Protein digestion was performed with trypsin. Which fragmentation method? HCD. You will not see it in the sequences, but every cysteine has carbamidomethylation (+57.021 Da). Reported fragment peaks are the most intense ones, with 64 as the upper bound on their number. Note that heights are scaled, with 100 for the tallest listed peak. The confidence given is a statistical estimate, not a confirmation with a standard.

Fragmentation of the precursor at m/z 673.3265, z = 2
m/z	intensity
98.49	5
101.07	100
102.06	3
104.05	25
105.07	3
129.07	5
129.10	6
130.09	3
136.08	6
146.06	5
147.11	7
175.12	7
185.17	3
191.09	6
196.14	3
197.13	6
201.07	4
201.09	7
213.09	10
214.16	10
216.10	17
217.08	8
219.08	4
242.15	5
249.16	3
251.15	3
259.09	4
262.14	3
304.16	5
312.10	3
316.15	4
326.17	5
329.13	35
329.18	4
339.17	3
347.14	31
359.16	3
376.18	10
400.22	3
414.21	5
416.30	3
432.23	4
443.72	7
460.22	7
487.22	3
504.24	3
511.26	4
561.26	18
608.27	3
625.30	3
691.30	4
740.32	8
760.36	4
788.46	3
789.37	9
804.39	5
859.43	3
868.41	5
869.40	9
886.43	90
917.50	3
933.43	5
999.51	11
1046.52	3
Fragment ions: immonium Q (101.07); y8 (886.43); b3-H2O (329.13); b3 (347.14); immonium M (104.05); y5 (561.26); int SQ (216.10); y9 (999.51); int PD (213.09); int QL-CO (214.16); y3 (376.18); y7 (789.37); y8-NH3 (869.40); y1 (147.11); b4 (460.22); y8++ (443.72); y1-H2O (129.10); a2 (191.09); int QL (242.15); int LPD (326.17); int SQL (329.18); b2 (219.08); a4 (432.23); b2-H2O (201.07); y2 (262.14); y1-NH3 (130.09); y4 (504.24); y3-NH3 (359.16); int PDLGQN (625.30)
Candidate peptides:
* MSQLPDLGQNDK	very high, 99%
Formula: C55H92N16O21S
Monoisotopic mass: 1344.6344 Da
Intensity explained: 75%
Backbone bonds with an ion: 9 of 11
Order not fixed by the main ion series: M1-S2, D6-L7